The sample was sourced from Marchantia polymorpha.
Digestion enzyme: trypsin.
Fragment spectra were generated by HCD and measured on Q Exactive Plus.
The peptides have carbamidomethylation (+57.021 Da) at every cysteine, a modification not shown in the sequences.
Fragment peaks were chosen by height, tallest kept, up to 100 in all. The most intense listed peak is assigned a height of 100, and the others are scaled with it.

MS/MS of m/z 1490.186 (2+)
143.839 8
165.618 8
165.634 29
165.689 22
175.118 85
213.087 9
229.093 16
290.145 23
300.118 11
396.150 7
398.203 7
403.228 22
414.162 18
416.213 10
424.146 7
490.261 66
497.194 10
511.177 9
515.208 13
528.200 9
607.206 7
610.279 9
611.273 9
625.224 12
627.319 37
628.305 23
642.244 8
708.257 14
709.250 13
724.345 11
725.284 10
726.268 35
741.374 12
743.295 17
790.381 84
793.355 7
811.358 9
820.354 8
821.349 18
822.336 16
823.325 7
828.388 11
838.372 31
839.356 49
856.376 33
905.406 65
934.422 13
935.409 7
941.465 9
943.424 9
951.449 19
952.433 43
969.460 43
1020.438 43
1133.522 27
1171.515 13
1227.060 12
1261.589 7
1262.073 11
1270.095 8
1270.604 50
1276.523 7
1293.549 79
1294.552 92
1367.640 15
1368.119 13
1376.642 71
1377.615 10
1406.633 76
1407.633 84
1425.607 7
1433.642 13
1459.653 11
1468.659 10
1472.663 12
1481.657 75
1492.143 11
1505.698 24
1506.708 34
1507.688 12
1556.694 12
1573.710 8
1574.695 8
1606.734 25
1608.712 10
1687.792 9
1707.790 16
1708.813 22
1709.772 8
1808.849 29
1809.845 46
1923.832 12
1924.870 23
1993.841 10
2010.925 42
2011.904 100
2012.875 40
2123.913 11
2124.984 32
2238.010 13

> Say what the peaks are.
175.118: y1 | 290.145: y2 | 403.228: y3 | 490.261: y4 | 627.319: y5 | 790.381: y6 | 905.406: y7 | 1020.438: y8 | 1133.522: y9 | 1293.549: y10 | 1406.633: y11 | 1505.698: y12 | 1606.734: y13 | 1707.790: y14 | 1808.849: y15 | 2010.925: y17 | 1270.095: y22^2 | 229.093: b3 | 528.200: b6 | 642.244: b7 | 743.295: b8 | 856.376: b9 | 969.460: b10 | 1171.515: b12 | 1573.710: b16 | 1276.523: y10-NH3 | 1261.589: y22-NH3^2 | 1367.640: y24-NH3^2 | 424.146: b5-NH3 | 511.177: b6-NH3 | 625.224: b7-NH3 | 725.284: b8-H2O | 726.268: b8-NH3 | 838.372: b9-H2O | 839.356: b9-NH3 | 951.449: b10-H2O | 952.433: b10-NH3 | 1556.694: b16-NH3 | 941.465: a10 | 1481.657: parent-NH3^2 | 213.087: internal PD | 300.118: internal PDS | 414.162: internal NPDS | 416.213: internal SNTL | 515.208: internal PDSNT | 1294.552: y10 M+1 | 1407.633: y11 M+1 | 1506.708: y12 M+1 | 1809.845: y15 M+1

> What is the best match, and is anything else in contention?
GGNPDSNTLISDTTTVICLDDYHSLDR
Confidence: 99%
Not ruled out: none

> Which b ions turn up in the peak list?
b3, b6, b7, b8, b9, b10, b12 and b16.

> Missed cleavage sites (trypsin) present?
Zero missed sites.

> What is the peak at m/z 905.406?
The signal at m/z 905.406 is annotated y7: the last 7 residues (DYHSLDR), charge 1+.

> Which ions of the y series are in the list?
y1, y2, y3, y4, y5, y6, y7, y8, y9, y10, y11, y12, y13, y14, y15, y17 and y22.